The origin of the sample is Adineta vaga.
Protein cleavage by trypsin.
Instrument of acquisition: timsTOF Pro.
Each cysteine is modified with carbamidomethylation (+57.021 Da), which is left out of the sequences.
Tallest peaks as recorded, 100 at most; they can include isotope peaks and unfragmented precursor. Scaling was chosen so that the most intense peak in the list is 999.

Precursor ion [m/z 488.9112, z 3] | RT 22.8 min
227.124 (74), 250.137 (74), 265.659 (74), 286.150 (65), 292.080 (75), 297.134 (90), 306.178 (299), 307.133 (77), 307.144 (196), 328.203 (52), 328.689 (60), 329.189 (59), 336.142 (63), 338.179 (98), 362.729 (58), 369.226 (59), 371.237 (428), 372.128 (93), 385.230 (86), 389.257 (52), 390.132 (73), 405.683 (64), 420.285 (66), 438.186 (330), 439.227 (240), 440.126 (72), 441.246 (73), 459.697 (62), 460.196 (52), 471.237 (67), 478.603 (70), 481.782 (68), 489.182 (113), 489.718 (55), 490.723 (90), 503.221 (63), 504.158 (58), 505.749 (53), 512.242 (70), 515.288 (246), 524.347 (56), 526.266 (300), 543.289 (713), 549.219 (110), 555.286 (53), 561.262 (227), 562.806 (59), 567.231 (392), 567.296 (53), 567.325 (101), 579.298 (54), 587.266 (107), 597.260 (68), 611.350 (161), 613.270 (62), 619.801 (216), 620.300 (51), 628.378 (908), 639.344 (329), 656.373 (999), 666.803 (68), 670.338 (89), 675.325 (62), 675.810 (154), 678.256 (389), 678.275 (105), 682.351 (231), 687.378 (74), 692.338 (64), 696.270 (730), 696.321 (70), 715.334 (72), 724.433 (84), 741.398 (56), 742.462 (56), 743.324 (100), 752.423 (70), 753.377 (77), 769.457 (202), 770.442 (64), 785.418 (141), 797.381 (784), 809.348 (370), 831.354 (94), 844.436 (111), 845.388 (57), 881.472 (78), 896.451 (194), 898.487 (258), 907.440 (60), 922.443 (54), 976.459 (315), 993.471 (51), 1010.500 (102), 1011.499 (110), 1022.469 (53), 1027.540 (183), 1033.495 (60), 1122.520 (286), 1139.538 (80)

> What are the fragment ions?
307.144 y2 | 438.186 y3 | 567.231 y4 | 696.270 y5 | 809.348 y6 | 922.443 y7 | 543.289 b4 | 656.373 b5 | 328.689 b5^2 | 769.457 b6 | 385.230 b6^2 | 898.487 b7 | 1027.540 b8 | 549.219 y4-H2O | 678.256 y5-H2O | 526.266 b4-NH3 | 639.344 b5-NH3 | 752.423 b6-NH3 | 881.472 b7-NH3 | 441.246 b7-NH3^2 | 1010.500 b8-NH3 | 628.378 a5 | 390.132 EEM internal | 503.221 LEEM internal | 1011.499 b8-NH3 13C

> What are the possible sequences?
KREEILEEMCK
Posterior probability: 99%

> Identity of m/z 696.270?
The peak at m/z 696.270 is the ion y5, which here means the last 5 residues (EEMCK), charge 1+.

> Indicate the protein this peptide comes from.
RRM domain-containing protein (XAT740_LOCUS4580, A0A813V0F2, Adineta ricciae), residues 175 to 185; number of other genes with the same peptide: 10.

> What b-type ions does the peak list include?
b4, b5, b6, b7 and b8.

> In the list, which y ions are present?
y2, y3, y4, y5, y6 and y7.